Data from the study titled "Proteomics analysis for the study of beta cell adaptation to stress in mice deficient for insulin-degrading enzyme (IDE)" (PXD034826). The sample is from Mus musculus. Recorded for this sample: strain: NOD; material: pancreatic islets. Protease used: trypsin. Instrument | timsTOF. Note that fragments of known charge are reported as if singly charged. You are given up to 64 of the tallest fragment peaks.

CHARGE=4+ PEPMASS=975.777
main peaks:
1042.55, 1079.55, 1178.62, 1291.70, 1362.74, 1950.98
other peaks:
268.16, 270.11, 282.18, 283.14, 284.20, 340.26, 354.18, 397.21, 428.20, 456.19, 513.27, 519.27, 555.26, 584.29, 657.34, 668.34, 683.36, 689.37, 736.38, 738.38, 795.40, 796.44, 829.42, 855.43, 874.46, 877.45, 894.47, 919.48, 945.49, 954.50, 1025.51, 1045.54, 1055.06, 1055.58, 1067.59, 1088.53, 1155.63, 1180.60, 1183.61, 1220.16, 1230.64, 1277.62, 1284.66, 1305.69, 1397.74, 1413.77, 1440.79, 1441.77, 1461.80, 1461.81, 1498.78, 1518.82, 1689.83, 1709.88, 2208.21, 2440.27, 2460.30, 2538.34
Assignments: 519.27 (y4), 689.37 (y6), 874.46 (y8), 945.49 (y9), 1042.55 (y10), 1155.63 (y11), 1440.79 (y13), 1709.88 (y16), 855.43 (y16++), 919.48 (y17++), 1055.06 (y20++), 2208.21 (y21), 1220.16 (y24++), 2538.34 (y25), 282.18 (b3), 738.38 (b8), 795.40 (b9), 894.47 (b10), 1079.55 (b12), 1178.62 (b13), 1291.70 (b14), 1362.74 (b15), 1461.80 (b16), 1518.82 (b17), 2460.30 (b27), 1230.64 (b27++), 1025.51 (y10-NH3), 513.27 (y10-NH3++), 877.45 (b10-NH3), 268.16 (PAV internal), 270.11 (PGD internal), 283.14 (PAN internal), 284.20 (VIA internal), 354.18 (PANA internal), 456.19 (PGDW internal), 555.26 (PGDWV internal), 668.34 (PGDWVI internal), 1055.58 (y20++ M+1)
Peptide: LPAVGGNEGVGQVIAVGSSVSALKPGDWVIPANAGLGTWR
Conf.: very high, 99%
Also possible: none found
PTMs: none; Chemical formula: C175H279N49O52; Theoretical neutral mass: 3899.0694 Da; Explained intensity: 79%; Bond coverage: 21 of 39; Protein: Enoyl-[acyl-carrier-protein] reductase, mitochondrial (Mecr, Q9DCS3); Position in protein: 100-139; Species: Mus musculus; Stretches of unproven order: L1-A3, V4-E8, G11-Q12, S21-L23, P25-D27, W28-V29, N33-A34, G35-L36, G37-R40